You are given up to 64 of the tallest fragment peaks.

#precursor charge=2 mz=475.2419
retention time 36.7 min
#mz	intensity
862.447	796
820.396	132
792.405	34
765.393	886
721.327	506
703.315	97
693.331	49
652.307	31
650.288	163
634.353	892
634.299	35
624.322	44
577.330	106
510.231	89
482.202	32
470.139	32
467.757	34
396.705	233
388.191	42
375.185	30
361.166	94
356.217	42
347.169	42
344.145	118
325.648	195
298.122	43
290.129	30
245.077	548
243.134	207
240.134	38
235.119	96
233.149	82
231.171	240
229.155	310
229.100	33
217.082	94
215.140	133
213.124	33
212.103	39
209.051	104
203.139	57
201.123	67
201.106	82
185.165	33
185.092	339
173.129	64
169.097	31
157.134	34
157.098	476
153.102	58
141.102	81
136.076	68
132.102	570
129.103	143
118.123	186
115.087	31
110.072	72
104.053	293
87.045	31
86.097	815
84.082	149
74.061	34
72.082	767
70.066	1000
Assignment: SPMGTRSTL
Estimated probability: 0.99
Formula: C38H68N12O14S; Monoisotopic mass: 948.4699 Da; Mass error: -0.7 ppm; Precursor neutral mass: 948.469 Da; Stretches of unproven order: T5-S7
Marked peaks:
70.066 imm P
74.061 imm T
86.097 imm L/I
104.053 imm M
132.102 y1
157.098 a2
185.092 b2
201.106 PM-CO internal
215.140 y2-H2O
229.100 PM internal
233.149 y2
298.122 b3-H2O
577.330 y5
634.353 y6
765.393 y7
862.447 y8

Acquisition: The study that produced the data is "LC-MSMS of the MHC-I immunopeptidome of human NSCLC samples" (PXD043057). The sample comes from Homo sapiens. Sample details: material: lung tumor tissue; clinical group: non-small cell lung carcinoma; extract: MHC class I immunoprecipitation (W6/32), eluted peptides. Peptides analyzed as is, no protease digest. The mass spectrometer used for acquisition was orbitrap.